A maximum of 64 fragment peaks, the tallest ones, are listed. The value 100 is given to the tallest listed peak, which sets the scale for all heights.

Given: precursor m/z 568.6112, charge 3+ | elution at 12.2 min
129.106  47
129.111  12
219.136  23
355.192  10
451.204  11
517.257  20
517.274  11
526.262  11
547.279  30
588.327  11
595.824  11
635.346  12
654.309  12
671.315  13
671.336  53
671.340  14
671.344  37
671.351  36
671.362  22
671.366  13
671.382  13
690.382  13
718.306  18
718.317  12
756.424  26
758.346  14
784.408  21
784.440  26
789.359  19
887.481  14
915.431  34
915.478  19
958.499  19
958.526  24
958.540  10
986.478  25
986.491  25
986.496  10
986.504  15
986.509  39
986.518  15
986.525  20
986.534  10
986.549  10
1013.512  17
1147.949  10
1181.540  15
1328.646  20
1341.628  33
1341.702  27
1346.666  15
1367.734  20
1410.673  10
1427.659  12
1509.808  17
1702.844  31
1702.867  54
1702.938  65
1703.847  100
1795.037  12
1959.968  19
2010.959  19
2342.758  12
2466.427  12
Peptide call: SNRVVDLMAHM(ox)ASKE (good, 90%)
Molecular formula: C69H118N22O24S2 | Calculated mass: 1702.8131 Da | Precursor mass error: -0.8 ppm | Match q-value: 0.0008 | Organism: Homo sapiens | Order not fixed by the main ion series: S1-R3, V4-D6, H10-A12, S13-E15
Annotated peaks: 718.317 [y(6)+]; 789.359 [y(7)+]; 1346.666 [y(12)+]; 671.344 [b(6)+]; 784.440 [b(7)+]; 915.478 [b(8)+]; 986.509 [b(9)+]; 1341.628 [b(12)+]; 671.315 [b(12)++]; 1328.646 [y(12)-H2O+]; 654.309 [b(6)-NH3+]; 1410.673 [b(13)-H2O+]; 887.481 [a(8)+]; 547.279 [precursor-CH4SO+++]

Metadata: This sample is of Homo sapiens origin. Sample details: run type: fraction series; strain: IHW09052; material: HLA-homozygous B lymphoblastoid cells; medium: RPMI with 15% fetal bovine serum and sodium pyruvate; extract: HLA-DQ-bound peptides (SPVL3 antibody affinity eluate); fraction: RP-HPLC fraction 22. No protease was added before measurement. Acquired on TripleTOF 5600.